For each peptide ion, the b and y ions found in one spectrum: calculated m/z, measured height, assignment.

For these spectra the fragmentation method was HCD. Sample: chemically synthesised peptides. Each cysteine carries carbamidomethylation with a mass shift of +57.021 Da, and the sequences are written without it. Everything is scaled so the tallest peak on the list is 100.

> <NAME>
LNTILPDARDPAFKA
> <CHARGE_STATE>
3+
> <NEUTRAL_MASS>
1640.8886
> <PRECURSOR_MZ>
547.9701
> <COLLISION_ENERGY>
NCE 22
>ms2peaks
183.113: 4 "y3(2+)"
218.150: 2 "y2"
228.134: 36 "b2"
329.182: 16 "b3"
438.240: 35 "y8(2+)"
442.266: 6 "b4"
533.308: 12 "y5"
544.280: 43 "y10(2+)"
555.350: 3 "b5"
600.822: 65 "y11(2+)"
657.364: 37 "y12(2+)"
707.888: 100 "y13(2+)"
712.880: 1 "b13(2+)"
764.910: 27 "y14(2+)"
1087.553: 2 "y10"
$$$$

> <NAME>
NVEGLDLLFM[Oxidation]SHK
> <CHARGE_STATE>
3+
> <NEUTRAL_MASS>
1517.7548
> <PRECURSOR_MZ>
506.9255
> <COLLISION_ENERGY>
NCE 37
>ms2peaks
147.113: 13 "y1"
214.119: 35 "b2"
284.172: 38 "y2"
333.157: 10 "y5(2+)"
343.161: 9 "b3"
371.204: 42 "y3"
389.699: 11 "y6(2+)"
400.183: 4 "b4"
446.241: 8 "y7(2+)"
503.755: 11 "y8(2+)"
518.239: 37 "y4"
560.297: 3 "y9(2+)"
588.808: 6 "y10(2+)"
628.294: 4 "b6"
653.329: 2 "y11(2+)"
665.308: 100 "y5"
778.392: 55 "y6"
891.476: 16 "y7"
1006.503: 20 "y8"
1119.587: 1 "y9"
1176.608: 2 "y10"
$$$$

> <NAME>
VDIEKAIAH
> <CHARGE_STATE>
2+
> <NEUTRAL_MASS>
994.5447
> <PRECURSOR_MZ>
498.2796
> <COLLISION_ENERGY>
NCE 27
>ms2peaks
156.077: 100 "y1"
215.103: 24 "b2"
227.114: 22 "y2"
328.187: 12 "b3"
334.690: 4 "y6(2+)"
340.198: 8 "y3"
391.232: 71 "y7(2+)"
411.235: 22 "y4"
448.745: 70 "y8(2+)"
457.229: 8 "b4"
539.330: 30 "y5"
585.324: 3 "b5"
656.361: 15 "b6"
668.373: 44 "y6"
769.445: 11 "b7"
781.457: 31 "y7"
840.483: 35 "b8"
896.484: 21 "y8"
$$$$